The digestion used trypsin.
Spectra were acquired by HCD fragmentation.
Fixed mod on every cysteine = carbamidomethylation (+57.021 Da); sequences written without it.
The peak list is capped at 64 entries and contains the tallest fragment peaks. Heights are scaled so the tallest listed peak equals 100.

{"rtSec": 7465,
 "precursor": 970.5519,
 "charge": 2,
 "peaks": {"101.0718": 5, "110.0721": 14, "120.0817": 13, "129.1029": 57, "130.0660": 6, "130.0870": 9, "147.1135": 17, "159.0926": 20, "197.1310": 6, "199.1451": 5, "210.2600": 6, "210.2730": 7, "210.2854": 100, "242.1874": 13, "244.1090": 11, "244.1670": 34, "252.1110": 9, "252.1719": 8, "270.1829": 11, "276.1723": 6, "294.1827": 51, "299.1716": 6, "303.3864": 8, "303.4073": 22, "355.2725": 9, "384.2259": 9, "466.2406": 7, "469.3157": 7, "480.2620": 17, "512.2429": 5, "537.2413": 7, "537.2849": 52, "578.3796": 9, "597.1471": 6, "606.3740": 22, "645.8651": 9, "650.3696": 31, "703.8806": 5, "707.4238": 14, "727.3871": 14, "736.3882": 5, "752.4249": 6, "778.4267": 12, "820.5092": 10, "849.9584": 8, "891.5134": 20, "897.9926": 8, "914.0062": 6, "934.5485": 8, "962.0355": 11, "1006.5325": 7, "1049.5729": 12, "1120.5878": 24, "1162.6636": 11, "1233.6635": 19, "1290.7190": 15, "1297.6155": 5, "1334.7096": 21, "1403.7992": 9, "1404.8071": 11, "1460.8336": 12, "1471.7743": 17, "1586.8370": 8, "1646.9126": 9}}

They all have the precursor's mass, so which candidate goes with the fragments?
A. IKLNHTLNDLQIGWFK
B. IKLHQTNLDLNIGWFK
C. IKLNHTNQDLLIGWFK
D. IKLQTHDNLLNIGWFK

IKLNHTLNDLQIGWFK, candidate A.

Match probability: 90%
Annotated peaks: Imm-Q 101.0718, Imm-H 110.0721, Imm-F 120.0817, y1-H2O 129.1029, y1-NH3 130.0870, y1 147.1135, Imm-W 159.0926, b2 242.1874, int. GW 244.1090, int. NH 252.1110, y2-H2O 276.1723, y2 294.1827, int. QIG 299.1716, b3 355.2725, int. LNHT 466.2406, b4 469.3157, y3 480.2620, y4 537.2849, a5 578.3796, b5 606.3740, b11^2 645.8651, y5 650.3696, b6 707.4238, y12-H2O^2 727.3871, y12^2 736.3882, y6 778.4267, b7 820.5092, y14^2 849.9584, y7 891.5134, y15^2 914.0062, b8 934.5485, prec-NH3^2 962.0355, y8 1006.5325, b9 1049.5729, y9 1120.5878, b10 1162.6636, y10 1233.6635, b11 1290.7190, y11 1334.7096, b12 1403.7992, b12 13C 1404.8071, b13 1460.8336, y12 1471.7743, b14 1646.9126